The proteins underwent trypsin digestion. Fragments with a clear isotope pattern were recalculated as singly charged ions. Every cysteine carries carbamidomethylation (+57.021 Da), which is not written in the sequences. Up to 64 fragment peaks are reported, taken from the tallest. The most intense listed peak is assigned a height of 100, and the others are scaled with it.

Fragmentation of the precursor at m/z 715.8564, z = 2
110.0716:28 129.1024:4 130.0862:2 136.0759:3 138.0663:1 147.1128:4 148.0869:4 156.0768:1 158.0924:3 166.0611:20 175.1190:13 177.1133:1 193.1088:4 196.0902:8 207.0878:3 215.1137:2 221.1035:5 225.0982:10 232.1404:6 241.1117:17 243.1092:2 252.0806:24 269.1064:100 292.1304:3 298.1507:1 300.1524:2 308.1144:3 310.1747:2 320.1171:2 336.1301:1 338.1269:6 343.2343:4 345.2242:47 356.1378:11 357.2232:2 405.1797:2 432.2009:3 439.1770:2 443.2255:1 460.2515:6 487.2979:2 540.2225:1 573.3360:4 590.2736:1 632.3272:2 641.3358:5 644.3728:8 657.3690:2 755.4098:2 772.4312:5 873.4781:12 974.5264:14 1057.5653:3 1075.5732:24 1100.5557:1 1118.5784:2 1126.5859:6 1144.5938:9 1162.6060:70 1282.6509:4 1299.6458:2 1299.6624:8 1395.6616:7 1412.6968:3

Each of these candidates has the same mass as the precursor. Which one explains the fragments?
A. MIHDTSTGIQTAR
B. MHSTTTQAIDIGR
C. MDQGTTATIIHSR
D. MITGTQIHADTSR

Answer: B
Matched b and y ions: 2 for A, 14 for B, 2 for C and 2 for D.

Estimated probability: 99%
Assignments: 175.1190 = y1 | 232.1404 = y2 | 345.2242 = y3 | 460.2515 = y4 | 573.3360 = y5 | 644.3728 = y6 | 772.4312 = y7 | 873.4781 = y8 | 974.5264 = y9 | 1075.5732 = y10 | 1162.6060 = y11 | 1299.6624 = y12 | 269.1064 = b2 | 356.1378 = b3 | 158.0924 = y1-NH3 | 215.1137 = y2-NH3 | 443.2255 = y4-NH3 | 755.4098 = y7-NH3 | 1057.5653 = y10-H2O | 1144.5938 = y11-H2O | 641.3358 = y12-H2O 2+ | 338.1269 = b3-H2O | 439.1770 = b4-H2O | 540.2225 = b5-H2O | 241.1117 = a2 | 207.0878 = int. HS-H2O | 225.0982 = int. HS | 110.0716 = imm(H)